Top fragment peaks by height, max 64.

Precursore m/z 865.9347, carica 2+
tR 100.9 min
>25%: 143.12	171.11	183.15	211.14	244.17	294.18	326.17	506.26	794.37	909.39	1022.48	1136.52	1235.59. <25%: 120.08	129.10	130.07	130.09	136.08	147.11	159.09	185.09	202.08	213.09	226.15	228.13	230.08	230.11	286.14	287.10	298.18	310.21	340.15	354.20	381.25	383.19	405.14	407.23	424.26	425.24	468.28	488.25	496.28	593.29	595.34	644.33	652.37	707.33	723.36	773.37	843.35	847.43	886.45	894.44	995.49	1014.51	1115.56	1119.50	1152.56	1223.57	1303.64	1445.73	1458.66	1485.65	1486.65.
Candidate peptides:
1. AVDPLVNLDSNSPDFK (99%)
Calculated monoisotopic mass: 1729.8523 Da | Mass error: +1.5 ppm
Fragment matches: 120.08 [imm. F] | 129.10 [y1-H2O] | 130.09 [y1-NH3] | 143.12 [a2] | 147.11 [y1] | 171.11 [b2] | 183.15 [internal PL-CO] | 185.09 [internal SP] | 202.08 [internal SN] | 211.14 [internal PL] | 213.09 [internal DP] | 228.13 [internal NL] | 286.14 [b3] | 294.18 [y2] | 310.21 [internal PLV] | 326.17 [internal DPL] | 383.19 [b4] | 424.26 [internal PLVN] | 425.24 [internal VDPL] | 468.28 [a5] | 488.25 [y4-H2O] | 496.28 [b5] | 506.26 [y4] | 593.29 [y5] | 595.34 [b6] | 652.37 [internal PLVNLD] | 707.33 [y6] | 723.36 [y13(2+)] | 794.37 [y7] | 909.39 [y8] | 1022.48 [y9] | 1119.50 [y10-NH3] | 1136.52 [y10] | 1235.59 [y11] | 1445.73 [y13]

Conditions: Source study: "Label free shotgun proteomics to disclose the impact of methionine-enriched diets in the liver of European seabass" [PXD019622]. Sample source (organism): Dicentrarchus labrax. Sample details: material: liver; time: 85 days of feeding. Proteolysis was carried out with trypsin. The data come from Q Exactive.